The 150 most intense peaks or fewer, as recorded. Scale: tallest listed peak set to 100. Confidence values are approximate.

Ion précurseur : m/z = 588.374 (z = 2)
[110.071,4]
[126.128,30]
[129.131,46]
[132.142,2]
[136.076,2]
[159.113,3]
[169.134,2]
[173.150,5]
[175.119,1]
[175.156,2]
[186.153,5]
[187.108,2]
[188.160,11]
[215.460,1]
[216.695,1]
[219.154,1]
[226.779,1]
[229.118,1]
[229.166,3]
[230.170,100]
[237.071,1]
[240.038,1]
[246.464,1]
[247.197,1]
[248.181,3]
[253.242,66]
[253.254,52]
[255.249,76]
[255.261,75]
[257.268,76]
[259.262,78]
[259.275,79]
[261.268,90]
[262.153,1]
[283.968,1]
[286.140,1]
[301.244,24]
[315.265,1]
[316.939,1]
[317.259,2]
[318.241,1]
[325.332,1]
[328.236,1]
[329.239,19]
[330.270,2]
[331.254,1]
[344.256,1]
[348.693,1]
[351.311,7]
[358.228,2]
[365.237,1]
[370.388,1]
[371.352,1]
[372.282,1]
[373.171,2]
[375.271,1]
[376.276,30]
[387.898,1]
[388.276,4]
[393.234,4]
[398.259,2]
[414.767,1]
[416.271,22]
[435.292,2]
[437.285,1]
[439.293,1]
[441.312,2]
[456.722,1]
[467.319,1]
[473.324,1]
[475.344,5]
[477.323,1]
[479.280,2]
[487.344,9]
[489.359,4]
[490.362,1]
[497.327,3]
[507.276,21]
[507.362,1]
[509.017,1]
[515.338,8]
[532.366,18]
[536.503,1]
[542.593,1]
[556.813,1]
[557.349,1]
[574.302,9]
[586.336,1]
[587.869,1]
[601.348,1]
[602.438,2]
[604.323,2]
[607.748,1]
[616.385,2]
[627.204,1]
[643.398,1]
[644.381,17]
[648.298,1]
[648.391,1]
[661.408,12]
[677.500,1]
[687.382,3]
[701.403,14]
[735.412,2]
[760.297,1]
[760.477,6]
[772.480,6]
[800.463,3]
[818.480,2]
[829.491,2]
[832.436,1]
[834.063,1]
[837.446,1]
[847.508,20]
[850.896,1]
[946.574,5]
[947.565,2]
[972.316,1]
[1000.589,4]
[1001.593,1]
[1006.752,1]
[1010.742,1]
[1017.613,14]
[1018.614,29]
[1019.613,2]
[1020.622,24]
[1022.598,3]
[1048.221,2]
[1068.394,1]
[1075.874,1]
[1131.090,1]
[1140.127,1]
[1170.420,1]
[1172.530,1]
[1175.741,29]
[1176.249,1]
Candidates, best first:
- (+229.16)-VSVEGVK(+229.16) - 99%
Theoretical neutral mass: 1174.7327 Da; Intensity explained: 33%; Bond coverage: 6 of 6; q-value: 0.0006; Order not fixed by the main ion series: none
Peak assignments: reporter at 126.128; reporter at 129.131; cleaved tag at 230.170; a1 at 301.244; b1 at 329.239; y1 at 376.276; a2 at 388.276; b2-H2O at 398.259; b2 at 416.271; y2 at 475.344; a3 at 487.344; b3-H2O at 497.327; b3 at 515.338; y3 at 532.366; a4 at 616.385; y4-H2O at 643.398; b4 at 644.381; y4 at 661.408; b5 at 701.403; y5 at 760.477; y6-H2O at 829.491; y6 at 847.508; parent at 1175.741

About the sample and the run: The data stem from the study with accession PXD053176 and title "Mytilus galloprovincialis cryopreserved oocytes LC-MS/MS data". Derived from Mytilus galloprovincialis. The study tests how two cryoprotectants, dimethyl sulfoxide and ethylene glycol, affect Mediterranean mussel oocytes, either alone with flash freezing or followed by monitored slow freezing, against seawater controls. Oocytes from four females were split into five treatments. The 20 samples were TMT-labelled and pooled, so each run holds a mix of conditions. Proteolysis was carried out with trypsin. Measurements were performed with LTQ Orbitrap Elite as the instrument.